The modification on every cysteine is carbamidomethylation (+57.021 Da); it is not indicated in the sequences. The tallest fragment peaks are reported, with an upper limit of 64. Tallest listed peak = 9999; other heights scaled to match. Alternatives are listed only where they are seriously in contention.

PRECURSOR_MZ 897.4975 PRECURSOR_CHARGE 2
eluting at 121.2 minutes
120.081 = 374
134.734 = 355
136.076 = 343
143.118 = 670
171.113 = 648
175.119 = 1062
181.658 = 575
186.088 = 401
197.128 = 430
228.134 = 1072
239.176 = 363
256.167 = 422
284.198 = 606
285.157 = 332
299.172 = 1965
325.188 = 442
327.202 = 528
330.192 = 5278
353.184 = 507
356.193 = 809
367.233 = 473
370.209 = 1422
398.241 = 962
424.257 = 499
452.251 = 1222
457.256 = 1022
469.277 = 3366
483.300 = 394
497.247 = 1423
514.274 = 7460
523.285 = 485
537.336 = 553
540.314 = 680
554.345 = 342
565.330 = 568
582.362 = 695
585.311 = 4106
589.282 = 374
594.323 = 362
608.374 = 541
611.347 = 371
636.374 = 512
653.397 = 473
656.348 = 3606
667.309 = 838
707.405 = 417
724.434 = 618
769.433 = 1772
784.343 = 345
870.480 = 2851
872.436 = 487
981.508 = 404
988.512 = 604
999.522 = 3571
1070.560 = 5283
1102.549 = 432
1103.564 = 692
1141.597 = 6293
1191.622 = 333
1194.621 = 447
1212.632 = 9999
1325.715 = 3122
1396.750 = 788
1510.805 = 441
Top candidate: AVLNAIAAAETLAAPGANR (near certain, 99%)
Modifications: none
Monoisotopic mass: 1792.9795 Da
Backbone bonds with an ion: 14 of 18
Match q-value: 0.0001
Source protein: Anthranilate synthase component 1 (trpE, P9WFX3)
Residues: 495-513
Measured neutral mass: 1792.980 Da
Stretches of unproven order: A1-V2, P15-N18
Fragment annotation: 143.118 (a2+) | 171.113 (b2+) | 175.119 (y1+) | 186.088 (int(NA)) | 228.134 (int(LN)) | 256.167 (int(AIA)) | 284.198 (b3+) | 299.172 (int(LNA)) | 327.202 (int(VLN)) | 370.209 (int(NAIA)) | 398.241 (b4+) | 452.251 (b5-NH3+) | 469.277 (b5+) | 497.247 (y5-NH3+) | 514.274 (y5+) | 565.330 (b6-NH3+) | 582.362 (b6+) | 585.311 (y6+) | 636.374 (b7-NH3+) | 653.397 (b7+) | 656.348 (y7+) | 707.405 (b8-NH3+) | 724.434 (b8+) | 769.433 (y8+) | 870.480 (y9+) | 981.508 (y10-H2O+) | 999.522 (y10+) | 1070.560 (y11+) | 1141.597 (y12+) | 1194.621 (y13-H2O+) | 1212.632 (y13+) | 1325.715 (y14+) | 1396.750 (y15+) | 1510.805 (y16+)

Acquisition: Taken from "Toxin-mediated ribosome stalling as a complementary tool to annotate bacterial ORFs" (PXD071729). Taxonomy: Mycobacterium tuberculosis H37Rv. Digestion of the proteins employed trypsin. Analysis was carried out on Orbitrap Eclipse.